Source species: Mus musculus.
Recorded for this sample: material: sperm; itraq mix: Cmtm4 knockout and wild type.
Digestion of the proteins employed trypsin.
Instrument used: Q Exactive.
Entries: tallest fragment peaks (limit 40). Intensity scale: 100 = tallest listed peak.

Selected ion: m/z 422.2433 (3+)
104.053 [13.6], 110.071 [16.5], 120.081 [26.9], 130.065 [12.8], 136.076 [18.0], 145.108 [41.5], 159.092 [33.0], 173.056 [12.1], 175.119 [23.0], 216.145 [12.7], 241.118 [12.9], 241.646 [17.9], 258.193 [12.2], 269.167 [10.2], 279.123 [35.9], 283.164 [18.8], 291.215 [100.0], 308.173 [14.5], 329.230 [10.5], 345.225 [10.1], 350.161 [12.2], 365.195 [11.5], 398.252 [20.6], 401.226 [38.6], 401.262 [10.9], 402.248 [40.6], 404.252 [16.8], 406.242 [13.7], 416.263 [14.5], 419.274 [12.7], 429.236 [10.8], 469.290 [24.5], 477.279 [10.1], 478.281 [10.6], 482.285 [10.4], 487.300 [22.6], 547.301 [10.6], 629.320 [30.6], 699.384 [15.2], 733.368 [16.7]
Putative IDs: {"[iTRAQ4plex]-ALSAMDLQK[iTRAQ4plex]": 0.99}
Modifications: an iTRAQ 4-plex tag on the N-terminus and an iTRAQ 4-plex tag on K9 | Mass error: -1.6 ppm | Intensity explained: 42% | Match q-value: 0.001 | Protein: Charged multivesicular body protein 1a (Chmp1a, Q921W0) | Residues the ladder does not order: M5-D6
Assignments: imm M 104.053, whole tag 145.108, b1 216.145, y1 291.215, b2 329.230, b3-H2O 398.252, y2-H2O 401.262, y2-NH3 402.248, b3 416.263, y2 419.274, b4-H2O 469.290, b4 487.300, b6 733.368